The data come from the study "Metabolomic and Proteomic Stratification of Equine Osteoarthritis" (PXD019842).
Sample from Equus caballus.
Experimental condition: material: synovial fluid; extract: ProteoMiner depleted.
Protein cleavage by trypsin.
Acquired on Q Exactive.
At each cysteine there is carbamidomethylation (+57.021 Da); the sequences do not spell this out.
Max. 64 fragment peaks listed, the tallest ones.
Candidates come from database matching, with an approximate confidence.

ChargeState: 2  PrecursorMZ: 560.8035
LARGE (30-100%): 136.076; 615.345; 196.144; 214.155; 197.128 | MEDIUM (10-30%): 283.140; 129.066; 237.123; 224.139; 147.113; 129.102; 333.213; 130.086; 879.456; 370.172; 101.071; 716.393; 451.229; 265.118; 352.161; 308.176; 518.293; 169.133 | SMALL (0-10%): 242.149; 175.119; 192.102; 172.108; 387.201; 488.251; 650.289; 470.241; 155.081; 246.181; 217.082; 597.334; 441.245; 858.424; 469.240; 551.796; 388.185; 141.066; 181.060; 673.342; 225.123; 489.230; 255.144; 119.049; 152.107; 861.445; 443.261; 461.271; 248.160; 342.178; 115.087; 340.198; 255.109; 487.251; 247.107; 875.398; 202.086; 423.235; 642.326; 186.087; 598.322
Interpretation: QIYTPGQSVK (confidence 99%)
PTMs: none
Theoretical neutral mass: 1119.5924 Da
Error: +0.0 ppm
Cleavages seen: 8 of 9
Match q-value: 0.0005
Order not fixed by the main ion series: Q1-I2
Annotated peaks: 147.113 y1; 246.181 y2; 333.213 y3; 461.271 y4; 518.293 y5; 615.345 y6; 308.176 y6(2+); 716.393 y7; 879.456 y8; 242.149 b2; 129.102 y1-H2O; 130.086 y1-NH3; 443.261 y4-H2O; 597.334 y6-H2O; 598.322 y6-NH3; 861.445 y8-H2O; 224.139 b2-H2O; 225.123 b2-NH3; 387.201 b3-H2O; 388.185 b3-NH3; 488.251 b4-H2O; 489.230 b4-NH3; 642.326 b6-H2O; 101.071 a1; 214.155 a2; 551.796 parent-H2O(2+); 155.081 int PG; 186.087 int GQ; 237.123 int YT-CO; 247.107 int YT-H2O; 265.118 int YT; 283.140 int PGQ; 370.172 int PGQS; 469.240 int PGQSV; 136.076 Imm-Y